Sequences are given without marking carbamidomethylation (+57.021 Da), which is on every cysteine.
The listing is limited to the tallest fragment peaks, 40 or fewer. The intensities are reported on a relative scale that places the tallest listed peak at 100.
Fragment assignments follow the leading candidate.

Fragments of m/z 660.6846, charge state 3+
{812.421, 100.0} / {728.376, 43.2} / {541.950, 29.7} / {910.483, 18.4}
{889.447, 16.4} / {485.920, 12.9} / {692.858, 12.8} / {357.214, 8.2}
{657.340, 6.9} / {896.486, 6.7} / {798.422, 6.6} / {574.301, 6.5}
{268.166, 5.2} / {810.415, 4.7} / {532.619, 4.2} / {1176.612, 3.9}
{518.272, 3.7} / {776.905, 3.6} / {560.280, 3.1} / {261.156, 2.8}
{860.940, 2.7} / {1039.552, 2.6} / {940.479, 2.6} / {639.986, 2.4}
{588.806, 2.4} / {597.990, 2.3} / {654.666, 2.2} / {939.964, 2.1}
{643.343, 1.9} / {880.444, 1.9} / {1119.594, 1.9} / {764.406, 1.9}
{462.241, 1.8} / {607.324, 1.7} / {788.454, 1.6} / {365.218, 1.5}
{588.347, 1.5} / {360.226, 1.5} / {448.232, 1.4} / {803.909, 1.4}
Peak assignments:
ion	m/z
APV internal	268.166
y4	357.214
PAPV internal	365.218
b11 2+	588.806
b12 2+	657.340
b13 2+	692.858
b14 2+	728.376
b15 2+	776.905
b16-NH3 2+	803.909
b16 2+	812.421
b17 2+	860.940
b18 2+	910.483
b9	940.479
b10	1039.552
b11	1176.612
Proposed peptide: RGQGPETTIVHHAAPAPVAA, high
Modifications: none | Formula: C86H138N28O26 | Precursor mass error: -0.9 ppm | Bond coverage: 10 of 19 | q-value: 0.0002 | Observed mass: 1979.032 Da | Cleavage: one end was not made by the enzyme

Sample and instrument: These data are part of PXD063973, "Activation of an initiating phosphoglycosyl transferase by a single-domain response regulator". This one is from Myxococcus xanthus DK 1622. Experimental condition: strain: DK1622 background; material: cells. Proteins were proteolysed with trypsin. Spectra were recorded on Orbitrap Exploris 480 using HCD fragmentation.